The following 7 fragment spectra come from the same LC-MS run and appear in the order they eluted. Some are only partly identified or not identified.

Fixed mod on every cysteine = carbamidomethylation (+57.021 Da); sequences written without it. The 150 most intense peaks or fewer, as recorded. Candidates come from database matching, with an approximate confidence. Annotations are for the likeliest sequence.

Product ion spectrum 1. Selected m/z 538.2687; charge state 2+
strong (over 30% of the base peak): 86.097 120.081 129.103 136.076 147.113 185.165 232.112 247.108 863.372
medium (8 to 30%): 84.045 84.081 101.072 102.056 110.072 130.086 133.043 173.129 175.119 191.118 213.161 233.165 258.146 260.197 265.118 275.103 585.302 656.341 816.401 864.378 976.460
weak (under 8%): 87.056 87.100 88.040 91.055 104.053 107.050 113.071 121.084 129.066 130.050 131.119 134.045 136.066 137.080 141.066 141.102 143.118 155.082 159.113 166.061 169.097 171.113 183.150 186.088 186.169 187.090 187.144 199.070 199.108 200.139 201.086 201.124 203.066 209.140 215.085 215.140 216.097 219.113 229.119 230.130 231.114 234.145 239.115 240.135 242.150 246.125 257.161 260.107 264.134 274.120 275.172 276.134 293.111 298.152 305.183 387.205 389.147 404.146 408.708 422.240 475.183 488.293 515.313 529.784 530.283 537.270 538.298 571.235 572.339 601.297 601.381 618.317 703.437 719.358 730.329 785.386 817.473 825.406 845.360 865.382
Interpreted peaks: -
Suggested sequence: unknown

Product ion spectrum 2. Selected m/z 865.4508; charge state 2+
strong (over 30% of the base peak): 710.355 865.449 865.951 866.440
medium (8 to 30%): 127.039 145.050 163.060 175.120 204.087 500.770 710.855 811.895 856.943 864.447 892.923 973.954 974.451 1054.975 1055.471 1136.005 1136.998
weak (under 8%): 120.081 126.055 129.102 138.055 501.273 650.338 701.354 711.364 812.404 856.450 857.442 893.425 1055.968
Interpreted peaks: -
Suggested sequence: no peptide assigned

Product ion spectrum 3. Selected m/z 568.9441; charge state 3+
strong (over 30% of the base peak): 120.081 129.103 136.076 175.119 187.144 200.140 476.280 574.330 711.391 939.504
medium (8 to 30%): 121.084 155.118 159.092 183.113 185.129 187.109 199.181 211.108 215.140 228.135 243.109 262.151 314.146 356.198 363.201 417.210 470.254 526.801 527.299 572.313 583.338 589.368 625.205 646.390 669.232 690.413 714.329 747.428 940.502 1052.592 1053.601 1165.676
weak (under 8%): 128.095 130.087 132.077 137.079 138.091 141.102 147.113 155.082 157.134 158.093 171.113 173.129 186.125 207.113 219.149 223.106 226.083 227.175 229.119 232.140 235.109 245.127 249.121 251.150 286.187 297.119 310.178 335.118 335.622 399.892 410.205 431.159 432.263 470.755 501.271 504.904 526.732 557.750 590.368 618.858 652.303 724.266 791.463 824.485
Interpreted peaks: -
Suggested sequence: unknown

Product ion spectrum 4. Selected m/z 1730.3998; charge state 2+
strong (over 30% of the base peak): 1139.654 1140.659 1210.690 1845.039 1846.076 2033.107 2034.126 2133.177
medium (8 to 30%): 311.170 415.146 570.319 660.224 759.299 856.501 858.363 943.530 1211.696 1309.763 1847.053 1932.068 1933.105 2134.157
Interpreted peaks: [(856.50, "y8"), (943.53, "y9"), (1139.65, "y11"), (1210.69, "y12"), (1309.76, "y13"), (1845.04, "y19"), (1932.07, "y20"), (2033.11, "y21"), (570.32, "b5"), (311.17, "b3-H2O"), (415.15, "internal PDSD"), (1140.66, "y11+i"), (1211.70, "y12+i"), (2034.13, "y21+i")]
Suggested sequence: NLTQIPDSDNMVVTSPGPGQVVAPVSGNNLGILR [90%]

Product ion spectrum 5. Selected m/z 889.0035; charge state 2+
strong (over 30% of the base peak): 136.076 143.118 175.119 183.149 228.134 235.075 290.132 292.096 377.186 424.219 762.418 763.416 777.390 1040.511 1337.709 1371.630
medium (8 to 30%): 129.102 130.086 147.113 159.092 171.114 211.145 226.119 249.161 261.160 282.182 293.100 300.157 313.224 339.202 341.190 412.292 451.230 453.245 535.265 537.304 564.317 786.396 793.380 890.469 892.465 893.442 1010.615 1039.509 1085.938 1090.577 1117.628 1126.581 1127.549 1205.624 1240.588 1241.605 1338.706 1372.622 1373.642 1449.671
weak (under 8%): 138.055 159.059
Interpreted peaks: [(147.11, "y1"), (424.22, "y3"), (537.30, "y4"), (762.42, "y6"), (1117.63, "y9"), (1337.71, "y11"), (130.09, "y1-NH3"), (129.10, "a2"), (228.13, "internal GLG"), (339.20, "internal LPQ"), (453.25, "internal PQIN"), (136.08, "immonium Y"), (763.42, "y6+i"), (1338.71, "y11+i")]
Suggested sequence: VGLGLGYLELPQINYK [90%]

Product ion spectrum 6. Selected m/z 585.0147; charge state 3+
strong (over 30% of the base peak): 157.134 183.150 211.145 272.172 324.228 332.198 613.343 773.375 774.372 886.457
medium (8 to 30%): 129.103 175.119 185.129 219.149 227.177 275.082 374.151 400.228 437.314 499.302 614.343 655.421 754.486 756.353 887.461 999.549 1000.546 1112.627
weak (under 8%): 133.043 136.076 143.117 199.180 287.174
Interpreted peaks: [(175.12, "y1"), (272.17, "y2"), (499.30, "y4"), (227.18, "b2"), (324.23, "b3"), (199.18, "a2")]
Suggested sequence: LIPGM[Oxidation]SIKAQKANLPR [50%]

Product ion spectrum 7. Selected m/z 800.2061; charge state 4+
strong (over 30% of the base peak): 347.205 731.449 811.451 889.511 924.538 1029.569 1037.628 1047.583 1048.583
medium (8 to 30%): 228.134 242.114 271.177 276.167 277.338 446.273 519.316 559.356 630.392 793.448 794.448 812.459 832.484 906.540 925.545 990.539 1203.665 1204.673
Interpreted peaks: [(276.17, "y2"), (347.21, "y3"), (446.27, "y4"), (559.36, "y5"), (630.39, "y6"), (731.45, "y7"), (832.48, "y8"), (889.51, "y9"), (990.54, "y10"), (1047.58, "y11"), (1203.67, "y13"), (811.45, "b8"), (924.54, "b9"), (1037.63, "b10"), (271.18, "y5-H2O²⁺"), (1029.57, "y11-H2O"), (793.45, "b8-H2O"), (906.54, "b9-H2O"), (228.13, "internal LGG"), (794.45, "b8-H2O+i"), (812.46, "b8+i"), (925.55, "b9+i"), (1048.58, "y11+i"), (1204.67, "y13+i")]
Suggested sequence: EPVSLTLALLLGGLTM[Oxidation]GGIAAGVGTGTTALVATR [90%]

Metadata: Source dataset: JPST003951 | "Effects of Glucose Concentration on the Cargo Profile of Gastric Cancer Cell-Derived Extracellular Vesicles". Organism(s): Mus musculus. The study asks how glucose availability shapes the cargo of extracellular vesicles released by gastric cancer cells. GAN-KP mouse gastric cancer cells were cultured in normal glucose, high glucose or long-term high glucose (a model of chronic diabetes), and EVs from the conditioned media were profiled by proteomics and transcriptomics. Sample details: strain: GAN-KP gastric cancer cells; material: extracellular vesicles from conditioned medium. Digest: trypsin. Instrument for these spectra: Q Exactive.